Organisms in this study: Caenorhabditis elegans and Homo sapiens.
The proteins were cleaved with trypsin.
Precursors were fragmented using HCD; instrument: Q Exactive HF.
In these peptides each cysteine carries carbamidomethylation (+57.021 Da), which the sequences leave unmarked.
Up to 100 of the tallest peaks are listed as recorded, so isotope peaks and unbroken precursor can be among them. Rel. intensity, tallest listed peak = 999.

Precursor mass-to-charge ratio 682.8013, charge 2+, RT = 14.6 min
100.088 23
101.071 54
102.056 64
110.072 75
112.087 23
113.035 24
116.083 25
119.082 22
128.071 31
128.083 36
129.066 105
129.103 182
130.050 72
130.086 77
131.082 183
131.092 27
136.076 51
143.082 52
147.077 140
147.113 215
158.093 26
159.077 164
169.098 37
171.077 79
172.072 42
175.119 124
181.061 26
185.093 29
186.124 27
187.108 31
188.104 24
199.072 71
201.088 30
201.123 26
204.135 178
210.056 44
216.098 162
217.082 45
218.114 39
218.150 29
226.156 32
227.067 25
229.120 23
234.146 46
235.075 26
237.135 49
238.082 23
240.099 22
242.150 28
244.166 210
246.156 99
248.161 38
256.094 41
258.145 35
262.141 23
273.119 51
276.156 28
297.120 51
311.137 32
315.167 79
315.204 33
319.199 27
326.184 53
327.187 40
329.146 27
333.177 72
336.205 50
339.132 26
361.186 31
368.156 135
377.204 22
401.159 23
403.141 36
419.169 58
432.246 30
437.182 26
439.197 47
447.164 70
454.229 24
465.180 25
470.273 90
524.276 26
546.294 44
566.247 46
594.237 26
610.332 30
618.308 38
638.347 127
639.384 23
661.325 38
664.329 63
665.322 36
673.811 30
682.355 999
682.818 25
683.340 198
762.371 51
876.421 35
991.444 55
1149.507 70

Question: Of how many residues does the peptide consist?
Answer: Number of residues: 13.

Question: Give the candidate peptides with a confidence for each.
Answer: TNGTDNTDNVEGK 99%

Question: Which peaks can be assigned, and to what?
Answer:
102.056 immonium E
129.103 y(1)-H2O
130.086 y(1)-NH3
147.113 y(1)
186.124 y(2)-H2O
187.108 y(2)-NH3
188.104 a(2)
199.072 b(2)-NH3
204.135 y(2)
216.098 b(2)
256.094 b(3)-NH3
273.119 b(3)
315.167 y(3)-H2O
329.146 int(DNV)
333.177 y(3)
432.246 y(4)
546.294 y(5)
566.247 y(11)-H2O(2+)
661.325 y(6)
762.371 y(7)
876.421 y(8)
991.444 y(9)
1149.507 y(11)

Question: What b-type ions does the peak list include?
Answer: b2 and b3.

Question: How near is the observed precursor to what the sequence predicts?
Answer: We calculate m/z 682.7999, so the error is +2.1 ppm.

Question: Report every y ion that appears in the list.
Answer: y1, y2, y3, y4, y5, y6, y7, y8, y9 and y11.

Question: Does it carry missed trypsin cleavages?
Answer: Zero missed sites.